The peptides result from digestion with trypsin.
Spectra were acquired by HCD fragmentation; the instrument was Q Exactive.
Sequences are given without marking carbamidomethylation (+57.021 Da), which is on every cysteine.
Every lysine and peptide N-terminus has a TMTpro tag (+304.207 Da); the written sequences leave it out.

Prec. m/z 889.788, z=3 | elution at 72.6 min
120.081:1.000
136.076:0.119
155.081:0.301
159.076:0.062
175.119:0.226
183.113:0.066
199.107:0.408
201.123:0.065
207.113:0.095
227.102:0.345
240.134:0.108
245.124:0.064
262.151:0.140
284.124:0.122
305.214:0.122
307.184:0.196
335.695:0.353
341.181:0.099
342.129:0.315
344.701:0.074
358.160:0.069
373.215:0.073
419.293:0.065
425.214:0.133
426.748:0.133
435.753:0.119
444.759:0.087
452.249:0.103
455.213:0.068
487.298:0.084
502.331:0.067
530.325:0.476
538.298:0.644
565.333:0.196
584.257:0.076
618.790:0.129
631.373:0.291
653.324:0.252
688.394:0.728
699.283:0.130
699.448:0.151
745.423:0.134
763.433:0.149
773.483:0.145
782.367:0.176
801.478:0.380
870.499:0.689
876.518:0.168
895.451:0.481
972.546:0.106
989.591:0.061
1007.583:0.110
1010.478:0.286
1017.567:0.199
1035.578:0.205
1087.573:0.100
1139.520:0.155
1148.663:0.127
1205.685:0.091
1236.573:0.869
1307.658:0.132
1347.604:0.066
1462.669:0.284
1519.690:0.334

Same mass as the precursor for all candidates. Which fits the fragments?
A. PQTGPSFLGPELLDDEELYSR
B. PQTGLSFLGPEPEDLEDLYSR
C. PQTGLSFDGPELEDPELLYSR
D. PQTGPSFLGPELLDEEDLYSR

B

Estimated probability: 99%
Assignments:
- y1, 175.12
- y2, 262.15
- y3, 425.21
- y4, 538.30
- y5, 653.32
- y6, 782.37
- y7, 895.45
- y8, 1010.48
- y9, 1139.52
- y10, 1236.57
- y10++, 618.79
- y12, 1462.67
- y13, 1519.69
- b2, 530.33
- b3, 631.37
- b4, 688.39
- b5, 801.48
- b7, 1035.58
- b8, 1148.66
- b9, 1205.69
- y2-NH3, 245.12
- y11-H2O, 1347.60
- b6-H2O, 870.50
- b7-H2O, 1017.57
- a2, 502.33
- a5, 773.48
- a7, 1007.58
- int GP, 155.08
- int TG, 159.08
- int LS-H2O, 183.11
- int PE-CO, 199.11
- int LS, 201.12
- int PE, 227.10
- int GPE, 284.12
- int PED, 342.13
- int EDL, 358.16
- int PEDL, 455.21
- int PEDLE, 584.26
- int PEDLED, 699.28
- Imm-F, 120.08
- Imm-Y, 136.08
- cleaved tag, 305.21